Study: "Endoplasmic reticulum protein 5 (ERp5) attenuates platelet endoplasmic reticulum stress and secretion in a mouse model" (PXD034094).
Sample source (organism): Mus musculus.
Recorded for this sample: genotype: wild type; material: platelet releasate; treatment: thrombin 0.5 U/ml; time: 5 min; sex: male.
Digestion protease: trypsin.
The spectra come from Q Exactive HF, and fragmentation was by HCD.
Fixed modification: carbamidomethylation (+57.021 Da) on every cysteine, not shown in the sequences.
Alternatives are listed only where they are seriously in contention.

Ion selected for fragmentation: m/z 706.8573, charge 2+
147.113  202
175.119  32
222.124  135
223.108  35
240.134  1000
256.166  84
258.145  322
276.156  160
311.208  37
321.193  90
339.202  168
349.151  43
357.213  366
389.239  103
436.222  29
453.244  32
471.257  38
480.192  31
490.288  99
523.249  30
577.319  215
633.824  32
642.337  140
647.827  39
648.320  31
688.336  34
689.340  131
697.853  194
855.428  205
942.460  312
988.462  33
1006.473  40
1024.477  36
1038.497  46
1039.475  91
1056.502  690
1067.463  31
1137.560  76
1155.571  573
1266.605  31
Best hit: EKVNSFMSTLEK (confident, 99%)
Elemental formula: C61H101N15O21S
Calculated monoisotopic mass: 1411.7017 Da
Bonds covered: 10 of 11
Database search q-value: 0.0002
Order taken from the database: F6-M7
Peak identities: 147.113 -> y1; 276.156 -> y2; 389.239 -> y3; 490.288 -> y4; 577.319 -> y5; 855.428 -> y7; 942.460 -> y8; 1056.502 -> y9; 1155.571 -> y10; 642.337 -> y11^2; 258.145 -> b2; 357.213 -> b3; 471.257 -> b4; 1024.477 -> b9; 1137.560 -> b10; 1266.605 -> b11; 1038.497 -> y9-H2O; 1039.475 -> y9-NH3; 633.824 -> y11-NH3^2; 240.134 -> b2-H2O; 339.202 -> b3-H2O; 453.244 -> b4-H2O; 688.336 -> b6-NH3; 1006.473 -> b9-H2O; 697.853 -> parent-H2O^2; 349.151 -> int. NSF; 480.192 -> int. NSFM